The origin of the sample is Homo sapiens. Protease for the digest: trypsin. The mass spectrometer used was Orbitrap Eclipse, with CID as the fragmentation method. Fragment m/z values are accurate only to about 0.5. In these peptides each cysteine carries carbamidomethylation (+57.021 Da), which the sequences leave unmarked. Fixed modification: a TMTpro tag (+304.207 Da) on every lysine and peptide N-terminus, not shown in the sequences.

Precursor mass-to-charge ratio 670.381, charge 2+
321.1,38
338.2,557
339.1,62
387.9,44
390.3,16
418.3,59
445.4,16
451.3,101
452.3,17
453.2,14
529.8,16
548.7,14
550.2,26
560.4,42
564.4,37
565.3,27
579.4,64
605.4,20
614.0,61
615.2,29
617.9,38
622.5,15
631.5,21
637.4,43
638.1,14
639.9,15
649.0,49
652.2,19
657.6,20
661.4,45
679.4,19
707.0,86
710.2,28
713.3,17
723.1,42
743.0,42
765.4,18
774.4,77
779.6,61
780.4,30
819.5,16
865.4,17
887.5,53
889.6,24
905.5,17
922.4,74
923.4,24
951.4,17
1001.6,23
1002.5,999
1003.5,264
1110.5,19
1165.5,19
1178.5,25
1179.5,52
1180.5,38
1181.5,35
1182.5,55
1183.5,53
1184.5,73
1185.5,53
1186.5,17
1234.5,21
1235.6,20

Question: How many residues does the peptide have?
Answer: The peptide has 9 residues.

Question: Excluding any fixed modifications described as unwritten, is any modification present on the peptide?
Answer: The answer is no.

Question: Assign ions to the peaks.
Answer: 338.2 [y2]; 922.4 [y8]; 418.3 [b1]; 774.4 [b5]; 887.5 [b6]; 1002.5 [b7]; 321.1 [y2-NH3]; 923.4 [y8 isotope]; 1003.5 [b7 isotope]

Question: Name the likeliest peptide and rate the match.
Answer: {"LGGEILDYR": "very high, 99%"}

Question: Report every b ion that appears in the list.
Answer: b1, b5, b6 and b7.

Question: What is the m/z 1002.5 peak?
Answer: Assignment for m/z 1002.5: b7, i.e. the first 7 residues (LGGEILD), charge 1+.